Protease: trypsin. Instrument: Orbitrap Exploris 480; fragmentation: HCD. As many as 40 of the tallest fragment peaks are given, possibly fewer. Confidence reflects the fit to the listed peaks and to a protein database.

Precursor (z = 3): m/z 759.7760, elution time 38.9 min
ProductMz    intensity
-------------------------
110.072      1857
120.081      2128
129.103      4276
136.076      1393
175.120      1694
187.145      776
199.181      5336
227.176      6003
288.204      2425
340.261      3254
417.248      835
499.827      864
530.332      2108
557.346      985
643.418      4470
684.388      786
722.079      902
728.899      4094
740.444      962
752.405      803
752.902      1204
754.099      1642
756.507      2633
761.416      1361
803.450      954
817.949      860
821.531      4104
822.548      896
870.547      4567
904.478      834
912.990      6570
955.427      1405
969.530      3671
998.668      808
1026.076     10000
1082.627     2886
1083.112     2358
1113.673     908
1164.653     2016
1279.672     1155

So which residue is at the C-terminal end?
Arginine [R].

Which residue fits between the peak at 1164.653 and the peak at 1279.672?
A residue mass of 115.027, that of aspartate (D), matches the observed gap of 115.019.

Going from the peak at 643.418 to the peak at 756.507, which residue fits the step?
It works out to 113.089, which fits leucine or isoleucine (L/I) (residue mass 113.084).

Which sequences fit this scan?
{"ILLLPRDPMDDKNILLEIR": "99%"}

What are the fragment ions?
1026.076 (y17++), 912.990 (y15++), 227.176 (b2), 199.181 (a2), 870.547 (y7), 643.418 (y5), 821.531 (b7), 728.899 (y12++), 969.530 (y16++), 340.261 (b3), 1082.627 (y18++), 756.507 (y6), 288.204 (y2), 530.332 (y4), 1164.653 (b10), 175.120 (y1), 754.099 (p-NH3+++), 761.416 (b13++), 752.902 (b13-NH3++), 1279.672 (b11), 557.346 (y9++), 1113.673 (y9), 722.079 (y18+++), 499.827 (y8++), 817.949 (b14++), 417.248 (y3), 904.478 (y15-NH3++), 752.405 (b13-H2O++), 684.388 (y17+++)